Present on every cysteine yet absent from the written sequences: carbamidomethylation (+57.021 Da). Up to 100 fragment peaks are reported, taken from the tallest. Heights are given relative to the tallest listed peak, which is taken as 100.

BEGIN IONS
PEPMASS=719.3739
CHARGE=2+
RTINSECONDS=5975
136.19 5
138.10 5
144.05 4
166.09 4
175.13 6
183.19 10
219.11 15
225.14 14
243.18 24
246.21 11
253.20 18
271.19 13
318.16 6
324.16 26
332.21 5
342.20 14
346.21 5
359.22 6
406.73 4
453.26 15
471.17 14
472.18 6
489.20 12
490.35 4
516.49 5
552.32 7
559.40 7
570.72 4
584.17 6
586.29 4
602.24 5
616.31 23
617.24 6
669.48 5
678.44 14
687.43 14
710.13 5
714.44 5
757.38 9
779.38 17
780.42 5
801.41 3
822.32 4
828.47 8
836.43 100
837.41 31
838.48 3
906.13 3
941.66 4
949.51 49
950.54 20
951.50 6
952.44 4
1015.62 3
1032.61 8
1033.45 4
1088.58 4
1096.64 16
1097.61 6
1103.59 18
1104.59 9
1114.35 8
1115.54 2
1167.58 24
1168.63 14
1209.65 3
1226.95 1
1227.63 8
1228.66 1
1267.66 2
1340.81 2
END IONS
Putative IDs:
1) [+42.0106]-EVAM[+15.9949]LGYGSLIAR, 25%
Observed mass: 1436.733 Da
Annotated peaks:
m/z 175.13: y1
m/z 246.21: y2
m/z 359.22: y3
m/z 559.40: y5
m/z 616.31: y6
m/z 779.38: y7
m/z 836.43: y8
m/z 949.51: y9
m/z 1096.64: y10
m/z 1167.58: y11
m/z 271.19: b2
m/z 489.20: b4
m/z 602.24: b5
m/z 822.32: b7
m/z 253.20: b2-18
m/z 324.16: b3-18
m/z 471.17: b4-18
m/z 144.05: a1
m/z 243.18: a2
m/z 342.20: b3 or y3-17
m/z 136.19: imm. Y
m/z 490.35: b4 M+1
m/z 617.24: y6 M+1
m/z 780.42: y7 M+1
m/z 837.41: y8 M+1
m/z 950.54: y9 M+1
m/z 1097.61: y10 M+1
m/z 1168.63: y11 M+1

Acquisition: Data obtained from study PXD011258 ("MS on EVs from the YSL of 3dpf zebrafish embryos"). Species: Danio rerio. Experimental condition: material: extracellular vesicles. The proteins underwent trypsin digestion. Instrument = LTQ Orbitrap; fragmentation = HCD. Fragment m/z values are accurate only to about 0.5.